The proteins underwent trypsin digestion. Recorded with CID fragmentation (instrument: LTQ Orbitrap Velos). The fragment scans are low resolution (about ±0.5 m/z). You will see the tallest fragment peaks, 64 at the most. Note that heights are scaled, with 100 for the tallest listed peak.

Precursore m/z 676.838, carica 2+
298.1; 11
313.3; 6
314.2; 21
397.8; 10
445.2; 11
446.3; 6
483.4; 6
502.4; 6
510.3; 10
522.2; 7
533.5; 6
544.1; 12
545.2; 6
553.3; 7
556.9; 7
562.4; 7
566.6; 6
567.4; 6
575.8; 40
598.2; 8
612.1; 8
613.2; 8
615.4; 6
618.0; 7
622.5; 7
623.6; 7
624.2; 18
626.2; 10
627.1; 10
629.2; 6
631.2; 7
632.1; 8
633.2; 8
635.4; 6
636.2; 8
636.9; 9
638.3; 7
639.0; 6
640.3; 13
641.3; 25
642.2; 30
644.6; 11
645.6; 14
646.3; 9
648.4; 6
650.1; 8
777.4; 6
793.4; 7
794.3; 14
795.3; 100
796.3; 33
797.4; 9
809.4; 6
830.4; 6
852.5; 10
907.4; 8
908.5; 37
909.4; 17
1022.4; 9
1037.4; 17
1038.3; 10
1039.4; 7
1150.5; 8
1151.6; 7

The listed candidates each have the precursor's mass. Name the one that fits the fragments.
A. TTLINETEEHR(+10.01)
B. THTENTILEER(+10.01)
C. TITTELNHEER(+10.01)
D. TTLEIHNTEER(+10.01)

Final answer: D, TTLEIHNTEER(+10.01).

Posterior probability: 99%
Ion assignments:
| m/z | ion |
|---|---|
| 314.2 | y2 |
| 544.1 | y4 |
| 795.3 | y6 |
| 908.5 | y7 |
| 1037.4 | y8 |
| 575.8 | y9 2+ |
| 626.2 | y10 2+ |
| 445.2 | b4 |
| 809.4 | b7 |
| 640.3 | y5-H2O |
| 641.3 | y5-NH3 |
| 777.4 | y6-H2O |
| 510.3 | y8-H2O 2+ |
| 298.1 | b3-H2O |
| 1022.4 | b9-NH3 |
| 545.2 | y4 isotope |
| 796.3 | y6 isotope |
| 909.4 | y7 isotope |
| 1038.3 | y8 isotope |